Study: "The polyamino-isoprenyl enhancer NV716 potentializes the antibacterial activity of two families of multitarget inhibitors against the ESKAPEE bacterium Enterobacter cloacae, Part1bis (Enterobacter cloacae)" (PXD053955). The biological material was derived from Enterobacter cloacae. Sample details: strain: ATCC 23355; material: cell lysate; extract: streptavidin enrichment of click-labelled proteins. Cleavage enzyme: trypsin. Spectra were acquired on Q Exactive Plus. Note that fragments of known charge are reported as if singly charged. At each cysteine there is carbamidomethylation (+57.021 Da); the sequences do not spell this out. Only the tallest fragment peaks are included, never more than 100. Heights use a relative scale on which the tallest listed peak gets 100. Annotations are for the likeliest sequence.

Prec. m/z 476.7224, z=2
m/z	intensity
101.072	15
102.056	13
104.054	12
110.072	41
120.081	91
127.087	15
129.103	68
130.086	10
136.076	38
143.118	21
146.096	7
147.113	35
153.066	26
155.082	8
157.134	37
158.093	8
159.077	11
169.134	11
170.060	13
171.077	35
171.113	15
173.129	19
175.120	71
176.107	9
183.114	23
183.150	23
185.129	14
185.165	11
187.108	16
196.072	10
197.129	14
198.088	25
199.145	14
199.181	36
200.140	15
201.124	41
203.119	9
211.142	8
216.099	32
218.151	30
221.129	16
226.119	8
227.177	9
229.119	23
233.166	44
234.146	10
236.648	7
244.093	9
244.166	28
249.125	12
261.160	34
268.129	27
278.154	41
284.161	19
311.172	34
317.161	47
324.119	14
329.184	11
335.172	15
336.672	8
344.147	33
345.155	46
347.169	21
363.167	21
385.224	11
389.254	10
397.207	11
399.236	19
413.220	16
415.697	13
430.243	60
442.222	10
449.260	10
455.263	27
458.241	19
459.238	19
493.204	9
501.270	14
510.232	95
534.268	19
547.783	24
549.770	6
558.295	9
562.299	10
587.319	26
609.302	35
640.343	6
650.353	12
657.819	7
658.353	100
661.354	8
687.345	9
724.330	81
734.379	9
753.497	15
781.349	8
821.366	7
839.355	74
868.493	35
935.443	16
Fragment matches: 136.076 = imm. Y, 158.093 = y1-17, 175.120 = y1, 201.124 = a2, 229.119 = b2, 344.147 = b3, 347.169 = y3, 493.204 = y4-17, 510.232 = y4, 609.302 = y5, 724.330 = y6, 839.355 = y7
Top hit: LDDVYGDR (confident)
PTMs: none | Precursor mass error: +0.5 ppm | Matched intensity: 23% | Observed mass: 951.430 Da